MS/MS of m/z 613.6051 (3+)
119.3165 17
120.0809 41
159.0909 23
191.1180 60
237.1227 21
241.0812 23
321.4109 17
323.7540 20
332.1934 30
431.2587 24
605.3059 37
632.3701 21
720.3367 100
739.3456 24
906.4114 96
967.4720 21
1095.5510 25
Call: AFEEEQAQWDC[+71.0371]VNAK
Estimated confidence: weak
Fragment annotation: {"332.19": "y(3)", "431.26": "y(4)", "605.31": "y(5)", "720.34": "y(6)", "906.41": "y(7)", "191.12": "a(2)", "120.08": "imm. F", "159.09": "imm. W"}

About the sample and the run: The sample was sourced from Rattus norvegicus. Proteolytic enzyme: trypsin. Fragmentation was carried out by HCD, with Orbitrap Exploris 480 as the instrument.